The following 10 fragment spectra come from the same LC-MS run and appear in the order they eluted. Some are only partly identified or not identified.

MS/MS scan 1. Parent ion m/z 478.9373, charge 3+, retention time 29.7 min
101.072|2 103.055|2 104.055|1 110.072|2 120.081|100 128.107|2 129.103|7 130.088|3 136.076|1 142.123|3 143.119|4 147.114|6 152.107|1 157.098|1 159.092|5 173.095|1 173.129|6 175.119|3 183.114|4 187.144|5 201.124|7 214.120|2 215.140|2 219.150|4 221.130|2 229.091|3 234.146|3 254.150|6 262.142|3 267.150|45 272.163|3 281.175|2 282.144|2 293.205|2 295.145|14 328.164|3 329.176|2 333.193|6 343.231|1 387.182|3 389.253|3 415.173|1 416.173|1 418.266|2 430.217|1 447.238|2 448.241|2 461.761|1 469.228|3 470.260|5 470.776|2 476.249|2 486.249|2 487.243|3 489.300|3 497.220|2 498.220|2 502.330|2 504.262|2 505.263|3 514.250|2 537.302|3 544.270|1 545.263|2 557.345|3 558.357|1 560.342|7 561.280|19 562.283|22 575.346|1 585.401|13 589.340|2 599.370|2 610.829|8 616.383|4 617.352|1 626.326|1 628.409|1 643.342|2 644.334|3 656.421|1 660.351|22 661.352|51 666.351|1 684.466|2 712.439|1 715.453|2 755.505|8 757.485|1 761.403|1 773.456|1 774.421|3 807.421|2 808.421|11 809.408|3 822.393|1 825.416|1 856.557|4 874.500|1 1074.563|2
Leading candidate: LTFAQLKEE(me)VDK (confidence 65%) or LTFAQLK(me)EEVDK (confidence 10%) or LTFAQLKEEVD(me)K (confidence 5%) or something else (confidence 20%)
The doubt is over which residue is modified.
Fragment annotation (best match): immonium Q = 101.072 | immonium F = 120.081 | y1-H2O = 129.103 | y1-NH3 = 130.088 | y1 = 147.114 | a2 = 187.144 | b2 = 215.140 | y2 = 262.142 | y4-H2O = 486.249 | y4-NH3 = 487.243 | y4 = 504.262 | y9++ = 537.302 | b5-NH3 = 544.270 | y10++ = 610.829 | y11++ = 661.352 | y6 = 761.403 | y7 = 874.500 | b9 = 1074.563

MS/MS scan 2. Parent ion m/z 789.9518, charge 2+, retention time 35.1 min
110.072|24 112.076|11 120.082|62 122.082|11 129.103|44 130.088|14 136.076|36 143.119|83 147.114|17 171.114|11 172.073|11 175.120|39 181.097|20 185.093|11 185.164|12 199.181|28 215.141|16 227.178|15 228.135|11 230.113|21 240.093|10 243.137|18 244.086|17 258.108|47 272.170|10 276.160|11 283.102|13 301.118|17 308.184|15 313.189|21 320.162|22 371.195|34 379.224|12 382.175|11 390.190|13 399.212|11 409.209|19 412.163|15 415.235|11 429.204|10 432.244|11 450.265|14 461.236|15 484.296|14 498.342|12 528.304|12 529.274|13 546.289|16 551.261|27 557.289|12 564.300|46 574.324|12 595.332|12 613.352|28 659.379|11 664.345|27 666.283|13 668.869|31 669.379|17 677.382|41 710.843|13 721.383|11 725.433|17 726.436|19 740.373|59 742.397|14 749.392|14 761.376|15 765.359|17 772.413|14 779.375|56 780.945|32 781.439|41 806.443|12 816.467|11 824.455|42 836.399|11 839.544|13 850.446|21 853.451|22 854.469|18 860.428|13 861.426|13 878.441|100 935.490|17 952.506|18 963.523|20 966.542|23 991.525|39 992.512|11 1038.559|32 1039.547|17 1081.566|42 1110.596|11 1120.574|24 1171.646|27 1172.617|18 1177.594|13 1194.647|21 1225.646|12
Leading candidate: ELK(me)IDIIPNPQER (confidence 90%)
PTMs: methylation on K3
Calculated mass: 1577.8777 Da
Mass error: +7.2 ppm
Share of listed intensity explained: 18%
Cleavages seen: 9 of 12
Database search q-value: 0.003
Fragment annotation: y1 = 175.120 | a2 = 215.141 | b2 = 243.137 | y4 = 529.274 | b5 = 613.352 | y12++ = 725.433 | b6 = 726.436 | y6 = 740.373 | parent-H2O++ = 780.945 | parent-NH3++ = 781.439 | y7 = 853.451 | y8 = 966.542 | y9 = 1081.566 | y10 = 1194.647

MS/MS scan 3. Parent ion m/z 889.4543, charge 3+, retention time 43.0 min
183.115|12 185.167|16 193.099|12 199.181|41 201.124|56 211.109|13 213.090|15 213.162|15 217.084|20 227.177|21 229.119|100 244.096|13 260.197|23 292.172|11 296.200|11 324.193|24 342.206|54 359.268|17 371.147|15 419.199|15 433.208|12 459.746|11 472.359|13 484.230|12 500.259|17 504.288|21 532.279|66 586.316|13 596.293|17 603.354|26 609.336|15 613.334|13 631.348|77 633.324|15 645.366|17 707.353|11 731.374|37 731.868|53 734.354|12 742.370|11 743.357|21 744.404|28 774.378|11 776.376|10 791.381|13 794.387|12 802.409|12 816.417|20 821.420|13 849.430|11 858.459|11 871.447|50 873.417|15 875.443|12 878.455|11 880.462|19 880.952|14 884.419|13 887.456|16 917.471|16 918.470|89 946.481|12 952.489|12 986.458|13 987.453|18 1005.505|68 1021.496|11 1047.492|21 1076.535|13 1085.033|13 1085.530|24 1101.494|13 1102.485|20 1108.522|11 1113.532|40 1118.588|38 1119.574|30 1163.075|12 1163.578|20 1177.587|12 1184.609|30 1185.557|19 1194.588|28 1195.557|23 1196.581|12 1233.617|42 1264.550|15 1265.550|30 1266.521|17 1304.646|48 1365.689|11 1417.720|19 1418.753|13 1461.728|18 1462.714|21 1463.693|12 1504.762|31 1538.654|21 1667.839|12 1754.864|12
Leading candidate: none found

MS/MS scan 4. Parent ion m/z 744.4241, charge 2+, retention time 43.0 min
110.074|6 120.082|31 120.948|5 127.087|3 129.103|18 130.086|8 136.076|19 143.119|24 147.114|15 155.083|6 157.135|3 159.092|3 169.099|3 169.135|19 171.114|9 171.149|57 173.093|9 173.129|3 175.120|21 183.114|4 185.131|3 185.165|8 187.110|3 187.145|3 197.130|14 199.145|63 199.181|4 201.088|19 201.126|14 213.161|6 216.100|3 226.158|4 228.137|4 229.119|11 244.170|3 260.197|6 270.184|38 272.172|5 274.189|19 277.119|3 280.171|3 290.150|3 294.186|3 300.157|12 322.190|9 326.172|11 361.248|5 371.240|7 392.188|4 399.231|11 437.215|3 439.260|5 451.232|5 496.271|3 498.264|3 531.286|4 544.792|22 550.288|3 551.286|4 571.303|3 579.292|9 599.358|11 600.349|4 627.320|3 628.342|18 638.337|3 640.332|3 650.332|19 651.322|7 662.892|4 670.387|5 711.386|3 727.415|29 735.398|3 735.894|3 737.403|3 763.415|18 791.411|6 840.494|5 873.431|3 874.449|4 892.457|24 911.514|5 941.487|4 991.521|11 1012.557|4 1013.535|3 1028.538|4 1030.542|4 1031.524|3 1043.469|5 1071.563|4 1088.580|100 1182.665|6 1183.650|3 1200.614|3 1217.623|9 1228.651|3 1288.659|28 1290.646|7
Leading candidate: YK(me)GIFNGFSVTLK (confidence 40%) or something else (confidence 60%)
Fragment annotation: immonium F = 120.082 | y1-H2O = 129.103 | y1-NH3 = 130.086 | immonium Y = 136.076 | y1 = 147.114 | y2 = 260.197 | y3 = 361.248 | y9-NH3++ = 498.264 | y12++ = 662.892 | b6 = 737.403 | b8 = 941.487 | y9 = 1012.557 | b9 = 1028.538 | y11 = 1182.665 | b11 = 1228.651

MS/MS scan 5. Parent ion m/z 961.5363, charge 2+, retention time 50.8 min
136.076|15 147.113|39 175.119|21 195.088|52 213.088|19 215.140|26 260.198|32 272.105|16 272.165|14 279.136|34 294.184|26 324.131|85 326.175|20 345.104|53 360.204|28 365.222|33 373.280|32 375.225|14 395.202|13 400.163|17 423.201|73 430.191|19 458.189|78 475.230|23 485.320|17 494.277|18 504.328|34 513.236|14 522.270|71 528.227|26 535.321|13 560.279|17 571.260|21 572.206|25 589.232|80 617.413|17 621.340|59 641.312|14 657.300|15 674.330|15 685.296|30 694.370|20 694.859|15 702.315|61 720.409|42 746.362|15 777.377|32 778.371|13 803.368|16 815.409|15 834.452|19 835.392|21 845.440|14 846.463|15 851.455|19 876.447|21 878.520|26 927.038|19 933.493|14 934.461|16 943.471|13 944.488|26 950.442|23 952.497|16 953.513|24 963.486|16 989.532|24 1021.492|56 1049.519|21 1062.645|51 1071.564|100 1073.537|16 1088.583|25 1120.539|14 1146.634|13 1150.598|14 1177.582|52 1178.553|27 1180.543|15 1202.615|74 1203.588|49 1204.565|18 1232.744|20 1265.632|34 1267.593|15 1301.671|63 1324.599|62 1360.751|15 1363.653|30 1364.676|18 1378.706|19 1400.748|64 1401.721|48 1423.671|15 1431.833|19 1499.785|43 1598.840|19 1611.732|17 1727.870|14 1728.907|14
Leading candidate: K(me)EYGGLDVLVNNAGIAFK (confidence 25%) or KE(me)YGGLDVLVNNAGIAFK (confidence 10%) or something else (confidence 65%)
The doubt is over which residue is modified.
Fragment annotation (best match): immonium Y = 136.076 | y1 = 147.113 | b2 = 272.165 | y2 = 294.184 | y3 = 365.222 | y5 = 535.321 | b13++ = 694.370 | y7 = 720.409 | b7 = 777.377 | y8 = 834.452 | b8 = 876.447 | b9 = 989.532 | b10-NH3 = 1071.564 | b10 = 1088.583

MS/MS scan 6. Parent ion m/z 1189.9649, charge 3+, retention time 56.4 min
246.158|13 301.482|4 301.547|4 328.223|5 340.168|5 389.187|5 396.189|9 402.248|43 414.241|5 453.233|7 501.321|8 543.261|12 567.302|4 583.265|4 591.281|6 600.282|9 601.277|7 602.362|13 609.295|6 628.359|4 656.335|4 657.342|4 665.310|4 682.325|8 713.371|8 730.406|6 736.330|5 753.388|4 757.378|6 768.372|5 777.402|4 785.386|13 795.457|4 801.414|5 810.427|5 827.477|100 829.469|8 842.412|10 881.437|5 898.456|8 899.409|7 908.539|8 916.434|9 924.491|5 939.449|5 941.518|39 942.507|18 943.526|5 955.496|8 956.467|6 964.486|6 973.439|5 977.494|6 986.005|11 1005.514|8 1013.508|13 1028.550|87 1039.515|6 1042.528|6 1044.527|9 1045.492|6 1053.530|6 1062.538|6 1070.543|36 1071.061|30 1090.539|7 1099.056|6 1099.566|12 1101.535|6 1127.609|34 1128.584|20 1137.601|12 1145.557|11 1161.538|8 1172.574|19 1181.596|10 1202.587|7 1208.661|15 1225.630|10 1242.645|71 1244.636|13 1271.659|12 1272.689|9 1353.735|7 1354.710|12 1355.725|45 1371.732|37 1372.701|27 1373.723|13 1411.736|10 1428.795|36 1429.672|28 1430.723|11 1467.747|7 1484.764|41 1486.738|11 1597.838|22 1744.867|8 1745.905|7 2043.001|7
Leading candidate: LITKPQNLNDAYGPPSNFLEIDVSNPQTVGVGR(me) (confidence 85%) or something else (confidence 15%)
PTMs: methylation on R33
Calculated mass: 3566.8369 Da
Mass error: +10.1 ppm
Share of listed intensity explained: 56%
Cleavages seen: 18 of 32
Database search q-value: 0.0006
Fragment annotation: y2 = 246.158 | b3 = 328.223 | int PPSN = 396.189 | y4 = 402.248 | y8++ = 414.241 | y5 = 501.321 | y6 = 602.362 | b7 = 795.457 | y8 = 827.477 | b8 = 908.539 | y9-NH3 = 924.491 | y9 = 941.518 | y18-H2O++ = 964.486 | b18-NH3++ = 977.494 | b18++ = 986.005 | y19-NH3++ = 1013.508 | y10 = 1028.550 | b19++ = 1042.528 | y20++ = 1070.543 | y21-NH3++ = 1090.539 | y21++ = 1099.056 | y21++ isotope = 1099.566 | y11 = 1127.609 | b11 = 1208.661 | y12-NH3 = 1225.630 | y12 = 1242.645 | b12-H2O = 1353.735 | b12-NH3 = 1354.710 | y13 = 1355.725 | b12 = 1371.732 | b13-NH3 = 1411.736 | y14-NH3 = 1467.747 | y14 = 1484.764 | y15 = 1597.838

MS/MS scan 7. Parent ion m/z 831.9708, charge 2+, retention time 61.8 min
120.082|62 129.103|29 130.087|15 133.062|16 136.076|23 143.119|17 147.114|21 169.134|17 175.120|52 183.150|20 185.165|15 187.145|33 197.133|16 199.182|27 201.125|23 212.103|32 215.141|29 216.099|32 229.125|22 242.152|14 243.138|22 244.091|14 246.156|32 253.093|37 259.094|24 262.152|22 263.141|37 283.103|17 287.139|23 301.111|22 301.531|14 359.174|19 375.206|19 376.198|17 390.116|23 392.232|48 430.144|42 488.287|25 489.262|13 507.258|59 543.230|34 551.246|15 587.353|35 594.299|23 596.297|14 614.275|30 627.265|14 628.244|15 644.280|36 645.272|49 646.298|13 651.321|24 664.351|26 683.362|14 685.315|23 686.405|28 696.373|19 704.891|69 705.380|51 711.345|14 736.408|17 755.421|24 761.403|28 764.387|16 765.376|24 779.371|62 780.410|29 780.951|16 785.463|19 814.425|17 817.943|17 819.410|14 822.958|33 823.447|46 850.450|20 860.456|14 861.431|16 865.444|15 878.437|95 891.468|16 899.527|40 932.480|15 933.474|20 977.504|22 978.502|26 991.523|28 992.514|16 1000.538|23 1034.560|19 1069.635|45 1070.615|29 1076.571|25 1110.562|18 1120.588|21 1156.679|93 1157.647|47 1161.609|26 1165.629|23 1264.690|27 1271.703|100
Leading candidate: (fo)-LLHDSGLNVVVLEAR (confidence 85%) or something else (confidence 15%)
PTMs: formylation on the N-terminus
Calculated mass: 1661.9101 Da
Mass error: +10.2 ppm
Share of listed intensity explained: 39%
Cleavages seen: 13 of 14
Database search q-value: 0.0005
Fragment annotation: y1 = 175.120 | y2-NH3 = 229.125 | y2 = 246.156 | y3 = 375.206 | b3 = 392.232 | y4 = 488.287 | b9++ = 489.262 | b4 = 507.258 | y5 = 587.353 | b5 = 594.299 | b6 = 651.321 | y13-NH3++ = 696.373 | y13++ = 704.891 | b14-NH3++ = 736.408 | b7 = 764.387 | parent-H2O++ = 822.958 | parent-NH3++ = 823.447 | a8 = 850.450 | b8-NH3 = 861.431 | b8 = 878.437 | y8 = 899.527 | b9 = 977.504 | b9 isotope = 978.502 | y10 = 1069.635 | b10 = 1076.571 | y11 = 1156.679 | b11-H2O = 1157.647 | y12 = 1271.703

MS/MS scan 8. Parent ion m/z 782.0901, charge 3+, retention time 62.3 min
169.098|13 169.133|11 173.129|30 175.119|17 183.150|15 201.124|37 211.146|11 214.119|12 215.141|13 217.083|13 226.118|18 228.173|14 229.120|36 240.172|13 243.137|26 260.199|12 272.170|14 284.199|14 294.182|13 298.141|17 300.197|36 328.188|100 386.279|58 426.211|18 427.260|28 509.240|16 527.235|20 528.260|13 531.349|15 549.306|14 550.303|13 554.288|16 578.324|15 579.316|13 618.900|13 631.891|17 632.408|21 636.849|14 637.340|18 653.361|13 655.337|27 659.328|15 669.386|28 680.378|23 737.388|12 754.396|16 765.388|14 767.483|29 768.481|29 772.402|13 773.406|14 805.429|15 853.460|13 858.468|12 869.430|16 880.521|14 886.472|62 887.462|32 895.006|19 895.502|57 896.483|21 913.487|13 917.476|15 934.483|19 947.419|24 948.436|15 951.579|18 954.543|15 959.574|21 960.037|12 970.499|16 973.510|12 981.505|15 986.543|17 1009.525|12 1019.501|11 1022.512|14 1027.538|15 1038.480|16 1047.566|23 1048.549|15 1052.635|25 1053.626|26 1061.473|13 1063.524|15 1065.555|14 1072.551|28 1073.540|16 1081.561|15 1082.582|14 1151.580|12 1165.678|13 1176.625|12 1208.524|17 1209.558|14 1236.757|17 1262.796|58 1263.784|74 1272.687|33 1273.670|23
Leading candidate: KVNE(me)SSLNWPQLENIGNFIK (confidence 25%) or K(me)VNESSLNWPQLENIGNFIK (confidence 15%) or something else (confidence 60%)
The doubt is over which residue is modified.
Fragment annotation (best match): b2-NH3 = 211.146 | b2 = 228.173 | b4++ = 243.137 | y2 = 260.199 | b9-NH3++ = 528.260 | b5-H2O = 554.288 | y5 = 578.324 | y10-H2O++ = 579.316 | y11++ = 636.849 | b6 = 659.328 | b7-H2O = 754.396 | b7 = 772.402 | a8 = 858.468 | b8-NH3 = 869.430 | b8 = 886.472 | y8-NH3 = 917.476 | y8 = 934.483 | y9 = 1047.566 | b9 = 1072.551 | b10-H2O = 1151.580 | y11 = 1272.687

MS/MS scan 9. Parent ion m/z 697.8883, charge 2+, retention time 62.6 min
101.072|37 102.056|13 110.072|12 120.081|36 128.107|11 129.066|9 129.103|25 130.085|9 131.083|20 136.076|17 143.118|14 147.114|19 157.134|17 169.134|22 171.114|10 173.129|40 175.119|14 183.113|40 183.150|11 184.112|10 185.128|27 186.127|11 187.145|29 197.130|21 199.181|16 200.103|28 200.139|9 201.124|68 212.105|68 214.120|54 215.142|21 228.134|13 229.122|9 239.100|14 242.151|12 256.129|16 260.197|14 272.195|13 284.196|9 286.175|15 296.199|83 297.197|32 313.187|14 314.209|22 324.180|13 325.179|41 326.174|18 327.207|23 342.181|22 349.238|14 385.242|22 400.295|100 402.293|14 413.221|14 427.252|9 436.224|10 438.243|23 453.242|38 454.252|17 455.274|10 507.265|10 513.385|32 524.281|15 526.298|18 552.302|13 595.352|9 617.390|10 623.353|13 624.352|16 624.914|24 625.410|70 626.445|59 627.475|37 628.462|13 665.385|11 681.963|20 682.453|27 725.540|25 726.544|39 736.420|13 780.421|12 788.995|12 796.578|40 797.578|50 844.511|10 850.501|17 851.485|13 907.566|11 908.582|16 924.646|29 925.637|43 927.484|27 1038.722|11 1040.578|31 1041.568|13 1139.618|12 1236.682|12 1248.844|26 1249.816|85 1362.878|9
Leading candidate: (cam)-TPVLFDIYEIK (confidence 35%) or something else (confidence 65%)
Fragment annotation: immonium E = 102.056 | immonium F = 120.081 | y1-H2O = 129.103 | y1-NH3 = 130.085 | a1 = 131.083 | immonium Y = 136.076 | y1 = 147.114 | a2 = 228.134 | b2 = 256.129 | y2 = 260.197 | a3 = 327.207 | y4 = 552.302 | y5 = 665.385 | y6 = 780.421 | y7 = 927.484 | y8 = 1040.578 | y9 = 1139.618 | y10 = 1236.682

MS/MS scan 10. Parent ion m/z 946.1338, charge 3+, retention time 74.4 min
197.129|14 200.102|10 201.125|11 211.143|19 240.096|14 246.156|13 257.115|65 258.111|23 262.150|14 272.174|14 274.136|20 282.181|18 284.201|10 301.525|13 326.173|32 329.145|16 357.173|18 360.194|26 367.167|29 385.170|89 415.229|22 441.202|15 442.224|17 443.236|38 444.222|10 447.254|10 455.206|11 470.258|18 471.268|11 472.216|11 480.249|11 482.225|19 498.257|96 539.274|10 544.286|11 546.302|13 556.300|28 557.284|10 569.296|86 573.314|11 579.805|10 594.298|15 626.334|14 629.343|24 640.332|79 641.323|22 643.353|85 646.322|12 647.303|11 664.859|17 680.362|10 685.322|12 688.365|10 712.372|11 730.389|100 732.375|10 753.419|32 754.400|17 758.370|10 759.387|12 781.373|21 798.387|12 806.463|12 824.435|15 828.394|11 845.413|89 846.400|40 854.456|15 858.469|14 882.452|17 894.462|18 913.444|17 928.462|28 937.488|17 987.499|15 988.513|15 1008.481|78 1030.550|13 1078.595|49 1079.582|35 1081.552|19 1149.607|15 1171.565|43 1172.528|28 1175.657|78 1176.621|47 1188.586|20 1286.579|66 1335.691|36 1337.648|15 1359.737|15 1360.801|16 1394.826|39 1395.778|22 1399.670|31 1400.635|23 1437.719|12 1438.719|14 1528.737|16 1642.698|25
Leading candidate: (fo)-VEQIAAIAQELNELDYYDSPSVNAR (confidence 90%)
PTMs: formylation on the N-terminus
Calculated mass: 2835.3563 Da
Mass error: +8.2 ppm
Share of listed intensity explained: 47%
Cleavages seen: 17 of 24
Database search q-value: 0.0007
Fragment annotation: int AQ = 200.102 | y2 = 246.156 | b2 = 257.115 | int EQ = 258.111 | int AQE = 329.145 | a3 = 357.173 | y3 = 360.194 | b3-H2O = 367.167 | b3 = 385.170 | b4-H2O = 480.249 | b4 = 498.257 | y5 = 546.302 | b5 = 569.296 | y6-NH3 = 626.334 | b6 = 640.332 | y6 = 643.353 | y7-H2O = 712.372 | y7 = 730.389 | b7 = 753.419 | b8 = 824.435 | y8-NH3 = 828.394 | y8 = 845.413 | y9 = 1008.481 | b10 = 1081.552 | b11-H2O = 1176.621 | y11 = 1286.579 | y12 = 1399.670 | b13 = 1437.719 | b13 isotope = 1438.719

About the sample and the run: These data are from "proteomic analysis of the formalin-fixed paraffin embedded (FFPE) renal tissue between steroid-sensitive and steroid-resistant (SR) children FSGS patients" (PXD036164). Biological source: Homo sapiens. Sample conditions: material: kidney biopsy, formalin-fixed paraffin-embedded; clinical group: focal segmental glomerulosclerosis (children). The proteins had been digested by trypsin. Tandem mass spectra were obtained on Q Exactive HF by means of HCD fragmentation.